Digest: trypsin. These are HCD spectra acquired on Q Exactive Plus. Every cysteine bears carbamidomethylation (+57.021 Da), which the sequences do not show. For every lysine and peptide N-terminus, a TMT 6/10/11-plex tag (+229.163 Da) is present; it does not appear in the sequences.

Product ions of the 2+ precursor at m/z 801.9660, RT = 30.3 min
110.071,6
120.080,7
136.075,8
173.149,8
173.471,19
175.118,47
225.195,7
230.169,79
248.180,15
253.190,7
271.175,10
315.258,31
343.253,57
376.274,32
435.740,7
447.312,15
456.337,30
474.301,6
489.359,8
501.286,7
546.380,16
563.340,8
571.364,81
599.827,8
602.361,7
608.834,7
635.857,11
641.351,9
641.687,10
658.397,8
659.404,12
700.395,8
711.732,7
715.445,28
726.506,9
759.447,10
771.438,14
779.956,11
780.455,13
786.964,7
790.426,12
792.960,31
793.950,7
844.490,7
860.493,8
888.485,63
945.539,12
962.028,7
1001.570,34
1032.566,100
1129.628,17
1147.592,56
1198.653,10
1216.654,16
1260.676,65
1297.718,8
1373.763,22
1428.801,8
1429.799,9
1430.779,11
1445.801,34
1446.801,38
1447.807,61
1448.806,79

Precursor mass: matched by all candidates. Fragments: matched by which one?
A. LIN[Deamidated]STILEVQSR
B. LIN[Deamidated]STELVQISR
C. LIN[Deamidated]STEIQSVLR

C, sequence LIN[Deamidated]STEIQSVLR. b and y ions with a match: 12 for A, 16 for B and 19 for C.

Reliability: very strong
Fragment matches:
* 175.118 = y1
* 230.169 = tag ion
* 271.175 = y2-17
* 315.258 = a1
* 343.253 = b1
* 456.337 = b2
* 474.301 = y4
* 571.364 = b3
* 602.361 = y5
* 658.397 = b4
* 715.445 = y6
* 759.447 = b5
* 792.960 = prec-18^2
* 844.490 = y7
* 860.493 = a6
* 888.485 = b6
* 945.539 = y8
* 1001.570 = b7
* 1032.566 = y9
* 1129.628 = b8
* 1147.592 = y10
* 1198.653 = b9-18
* 1216.654 = b9
* 1260.676 = y11
* 1297.718 = b10-18
* 1428.801 = b11
* 1429.799 = b11 isotope